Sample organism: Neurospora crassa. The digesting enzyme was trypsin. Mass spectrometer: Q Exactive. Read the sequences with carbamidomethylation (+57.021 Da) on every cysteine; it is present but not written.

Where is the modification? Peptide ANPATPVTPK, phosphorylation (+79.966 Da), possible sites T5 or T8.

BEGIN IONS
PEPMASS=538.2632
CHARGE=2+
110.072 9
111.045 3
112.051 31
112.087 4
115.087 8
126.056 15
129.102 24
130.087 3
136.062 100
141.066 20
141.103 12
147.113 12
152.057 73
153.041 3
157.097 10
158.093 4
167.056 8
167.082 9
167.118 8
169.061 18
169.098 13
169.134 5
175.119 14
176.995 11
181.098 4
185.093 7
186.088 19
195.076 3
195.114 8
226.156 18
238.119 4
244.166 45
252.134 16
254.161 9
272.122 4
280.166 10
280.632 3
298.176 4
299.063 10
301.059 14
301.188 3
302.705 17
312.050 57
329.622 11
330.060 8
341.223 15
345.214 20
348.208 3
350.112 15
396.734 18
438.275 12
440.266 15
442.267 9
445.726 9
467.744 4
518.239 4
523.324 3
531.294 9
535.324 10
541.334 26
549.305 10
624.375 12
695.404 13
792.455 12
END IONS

Putting the modification on T5 matches y3 at 345.214 and y5 at 541.334; putting it on T8 does not. The answer is T5, corresponding to ANPAT(+79.97)PVTPK.

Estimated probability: 0.99
Peaks accounted for: 129.102 (y1-H2O); 130.087 (y1-NH3); 147.113 (y1); 158.093 (a2); 169.061 (b2-NH3); 186.088 (b2); 226.156 (y2-H2O); 244.166 (y2); 280.166 (int(PVT-H2O)); 298.176 (int(PVT)); 345.214 (y3); 348.208 (y7-H3PO4++); 350.112 (int(PAT(+79.97))); 396.734 (y8-H3PO4++); 445.726 (y8++); 523.324 (y5-H2O); 541.334 (y5); 624.375 (y6-H3PO4); 695.404 (y7-H3PO4)